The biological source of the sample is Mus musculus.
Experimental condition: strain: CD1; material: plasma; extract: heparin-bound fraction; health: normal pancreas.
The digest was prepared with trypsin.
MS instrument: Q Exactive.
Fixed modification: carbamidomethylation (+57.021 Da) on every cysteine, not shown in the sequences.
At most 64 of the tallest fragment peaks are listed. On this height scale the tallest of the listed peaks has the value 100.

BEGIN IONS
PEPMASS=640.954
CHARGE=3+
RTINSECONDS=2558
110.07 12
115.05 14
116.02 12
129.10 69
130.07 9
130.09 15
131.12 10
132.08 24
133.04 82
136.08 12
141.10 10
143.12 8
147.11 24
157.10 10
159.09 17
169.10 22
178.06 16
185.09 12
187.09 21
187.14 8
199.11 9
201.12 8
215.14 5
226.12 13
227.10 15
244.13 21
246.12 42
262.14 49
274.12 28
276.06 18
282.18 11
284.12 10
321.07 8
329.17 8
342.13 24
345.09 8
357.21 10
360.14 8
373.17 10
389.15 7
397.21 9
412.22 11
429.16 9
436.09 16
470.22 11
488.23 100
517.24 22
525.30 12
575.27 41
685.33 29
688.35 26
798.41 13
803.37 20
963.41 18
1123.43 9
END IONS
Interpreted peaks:
* 147.11 = y1 +K
* 262.14 = y2 +D
* 488.23 = y4 +PE
* 575.27 = y5 +S
* 688.35 = y6 +L
* 803.37 = y7 +D
* 963.41 = y8 +C
* 1123.43 = y9 +C
* 274.12 = b2 +SW
* 517.24 = b4 +KD
* 685.33 = b6 +PA
* 798.41 = b7 +L
* 129.10 = y1-18
* 130.09 = y1-17
* 244.13 = y2-18
* 373.17 = y3-18
* 187.09 = y3-18^2
* 470.22 = y4-18
* 246.12 = a2
* 141.10 = int. PA-28
* 157.10 = int. SP-28
* 169.10 = int. PA
* 185.09 = int. SP
* 199.11 = int. PE-28
* 201.12 = int. LS
* 227.10 = int. PE
* 276.06 = int. CD
* 282.18 = int. PAL
* 284.12 = int. DPA
* 321.07 = int. CC
* 342.13 = int. PED
* 389.15 = int. CDL
* 397.21 = int. DPAL
* 412.22 = int. KDPA
* 429.16 = int. SPED
* 436.09 = int. CCD
* 133.04 = C(cam) immonium
* 159.09 = W immonium
Best candidate: SWKDPALCCDLSPEDK
Assignment confidence: 99%
Mods: only the fixed ones
Molecular formula: C81H125N21O29S2
Theoretical neutral mass: 1919.8393 Da
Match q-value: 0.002
Termini: one end was not made by the enzyme
Residues whose order the peaks leave open: S1-W2, K3-D4, P5-A6, P13-E14